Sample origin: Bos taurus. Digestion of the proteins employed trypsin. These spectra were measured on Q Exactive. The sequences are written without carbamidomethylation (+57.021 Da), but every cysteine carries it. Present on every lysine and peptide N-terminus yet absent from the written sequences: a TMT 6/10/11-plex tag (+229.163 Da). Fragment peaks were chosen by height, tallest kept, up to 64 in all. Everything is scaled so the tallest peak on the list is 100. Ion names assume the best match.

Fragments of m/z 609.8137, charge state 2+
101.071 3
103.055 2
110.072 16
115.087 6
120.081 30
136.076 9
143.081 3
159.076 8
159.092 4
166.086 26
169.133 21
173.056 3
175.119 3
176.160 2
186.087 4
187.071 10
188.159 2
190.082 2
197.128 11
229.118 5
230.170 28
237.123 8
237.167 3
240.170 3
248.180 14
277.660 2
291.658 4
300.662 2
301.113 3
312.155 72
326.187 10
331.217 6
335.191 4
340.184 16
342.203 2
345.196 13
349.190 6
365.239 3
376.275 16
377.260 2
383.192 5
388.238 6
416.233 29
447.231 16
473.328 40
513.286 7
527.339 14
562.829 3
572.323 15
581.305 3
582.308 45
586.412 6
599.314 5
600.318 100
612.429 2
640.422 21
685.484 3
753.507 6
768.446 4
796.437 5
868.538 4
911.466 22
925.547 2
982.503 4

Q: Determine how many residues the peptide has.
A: It has 10 residues.

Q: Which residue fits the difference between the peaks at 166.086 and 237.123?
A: Spacing 71.037 -> alanine (A), residue mass 71.037.

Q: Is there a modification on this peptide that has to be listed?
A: No reportable modification.

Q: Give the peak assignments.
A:
166.086 y1
237.123 y2
345.196 b1
416.233 b2
513.286 b3
600.318 b4
796.437 b6
911.466 b7
982.503 b8
582.308 b4-H2O
388.238 a2
572.323 a4
768.446 a6
312.155 int(PVD)
383.192 int(PVDA)
120.081 immonium F
230.170 intact tag

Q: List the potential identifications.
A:
1) DAPSPVDAAF (near certain, 99%)

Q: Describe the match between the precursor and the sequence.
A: The computed m/z is 609.8138; the error is therefore -0.2 ppm.

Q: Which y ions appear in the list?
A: y1 and y2.